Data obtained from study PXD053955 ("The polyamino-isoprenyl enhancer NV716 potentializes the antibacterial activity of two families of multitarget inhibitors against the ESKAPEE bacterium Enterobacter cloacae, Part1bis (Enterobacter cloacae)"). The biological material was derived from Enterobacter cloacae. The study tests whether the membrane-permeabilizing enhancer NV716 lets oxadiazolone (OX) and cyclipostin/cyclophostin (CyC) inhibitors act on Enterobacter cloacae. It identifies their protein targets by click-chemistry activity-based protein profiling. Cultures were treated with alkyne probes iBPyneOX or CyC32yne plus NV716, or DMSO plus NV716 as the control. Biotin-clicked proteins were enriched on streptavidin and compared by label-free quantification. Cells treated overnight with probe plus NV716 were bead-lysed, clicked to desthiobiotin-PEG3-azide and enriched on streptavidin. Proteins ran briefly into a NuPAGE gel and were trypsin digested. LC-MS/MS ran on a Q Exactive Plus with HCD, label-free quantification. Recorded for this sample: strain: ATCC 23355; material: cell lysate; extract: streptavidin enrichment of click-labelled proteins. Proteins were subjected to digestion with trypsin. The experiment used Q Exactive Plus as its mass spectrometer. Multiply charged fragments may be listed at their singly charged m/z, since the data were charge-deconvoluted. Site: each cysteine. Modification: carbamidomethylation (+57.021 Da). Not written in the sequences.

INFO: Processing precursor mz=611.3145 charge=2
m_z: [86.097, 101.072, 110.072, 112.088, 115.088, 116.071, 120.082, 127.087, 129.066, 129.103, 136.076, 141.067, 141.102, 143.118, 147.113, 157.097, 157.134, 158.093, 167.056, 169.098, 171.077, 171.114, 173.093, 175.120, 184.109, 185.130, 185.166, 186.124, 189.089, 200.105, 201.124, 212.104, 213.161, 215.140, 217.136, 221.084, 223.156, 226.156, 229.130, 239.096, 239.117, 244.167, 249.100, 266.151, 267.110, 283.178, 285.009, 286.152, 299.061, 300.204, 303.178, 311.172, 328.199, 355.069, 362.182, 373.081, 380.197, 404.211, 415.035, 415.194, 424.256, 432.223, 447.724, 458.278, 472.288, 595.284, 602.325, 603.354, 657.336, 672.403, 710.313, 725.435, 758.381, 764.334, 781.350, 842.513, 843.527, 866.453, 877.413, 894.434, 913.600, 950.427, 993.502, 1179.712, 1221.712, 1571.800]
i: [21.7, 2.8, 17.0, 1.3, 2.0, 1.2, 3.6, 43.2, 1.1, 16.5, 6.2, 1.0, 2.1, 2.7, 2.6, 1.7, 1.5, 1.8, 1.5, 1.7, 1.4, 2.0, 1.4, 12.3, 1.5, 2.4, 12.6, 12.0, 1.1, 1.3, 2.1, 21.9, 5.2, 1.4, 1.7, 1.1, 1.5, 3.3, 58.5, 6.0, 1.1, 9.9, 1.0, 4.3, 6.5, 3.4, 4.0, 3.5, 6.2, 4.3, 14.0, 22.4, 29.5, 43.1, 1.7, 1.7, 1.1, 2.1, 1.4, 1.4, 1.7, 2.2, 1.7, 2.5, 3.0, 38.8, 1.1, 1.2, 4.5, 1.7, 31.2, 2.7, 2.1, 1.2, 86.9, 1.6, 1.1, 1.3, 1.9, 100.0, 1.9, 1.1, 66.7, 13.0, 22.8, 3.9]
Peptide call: GK(carb)VIADYEQR (confidence 0.85)
Elemental formula: C52H84N16O18; Theoretical neutral mass: 1220.6150 Da; Share of listed intensity explained: 66%; Cleavages seen: 8 of 9; Source protein: Glycine--tRNA ligase beta subunit (glyS, A0AB37VI91); Organism: Enterobacter cloacae; Precursor neutral mass: 1220.614 Da; Stretches of unproven order: G1-K2
Assigned peaks: {"y1": 175.120, "y2": 303.178, "y3": 432.223, "y4": 595.284, "y5": 710.313, "y6": 781.350, "y7": 894.434, "y7 2+": 447.724, "y8": 993.502, "b2": 229.130, "b3": 328.199, "y1-NH3": 158.093, "y2-NH3": 286.152, "y3-NH3": 415.194, "y7-NH3": 877.413, "b2-NH3": 212.104, "b3-NH3": 311.172, "b4-NH3": 424.256, "a3": 300.204, "internal IA-CO": 157.134, "internal IA": 185.130, "internal VI-CO": 185.166, "internal VI": 213.161, "immonium L/I": 86.097, "immonium Q": 101.072, "immonium R-NH3": 112.088, "immonium Y": 136.076}